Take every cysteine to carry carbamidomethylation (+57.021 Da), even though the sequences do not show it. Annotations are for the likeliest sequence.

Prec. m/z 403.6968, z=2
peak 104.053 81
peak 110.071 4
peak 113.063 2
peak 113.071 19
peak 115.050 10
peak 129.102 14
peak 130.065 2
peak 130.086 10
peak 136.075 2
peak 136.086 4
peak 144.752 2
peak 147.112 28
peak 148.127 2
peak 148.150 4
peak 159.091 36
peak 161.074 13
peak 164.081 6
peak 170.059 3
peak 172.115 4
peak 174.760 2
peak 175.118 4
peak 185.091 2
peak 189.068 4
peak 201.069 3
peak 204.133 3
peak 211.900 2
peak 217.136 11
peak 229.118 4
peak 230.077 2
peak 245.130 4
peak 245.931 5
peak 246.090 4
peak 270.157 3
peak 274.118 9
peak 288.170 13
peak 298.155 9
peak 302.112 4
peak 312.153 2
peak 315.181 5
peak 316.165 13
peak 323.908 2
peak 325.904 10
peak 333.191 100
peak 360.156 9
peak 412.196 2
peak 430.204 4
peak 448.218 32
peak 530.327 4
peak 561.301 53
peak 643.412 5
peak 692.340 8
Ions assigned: 147.112 (y1 +K) | 333.191 (y2 +W) | 448.218 (y3 +D) | 561.301 (y4 +L) | 692.340 (y5 +M) | 115.050 (b2 +GG) | 246.090 (b3 +M) | 129.102 (y1-H2O) | 130.086 (y1-NH3) | 315.181 (y2-H2O) | 316.165 (y2-NH3) | 430.204 (y3-H2O) | 161.074 (int(GM-CO)) | 189.068 (int(GM)) | 217.136 (int(ML-CO)) | 229.118 (int(LD)) | 245.130 (int(ML)) | 274.118 (int(DW-CO)) | 302.112 (int(DW)) | 360.156 (int(MLD)) | 104.053 (imm(M)) | 159.091 (imm(W))
Match: GGMLDWK (confidence 98%)
Modifications: none; Formula: C36H55N9O10S; Error: -0.3 ppm; Backbone bonds with an ion: 5 of 6; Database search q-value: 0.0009; Order not fixed by the main ion series: none

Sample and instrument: Digestion was done with trypsin. Source instrument: Orbitrap Fusion Lumos.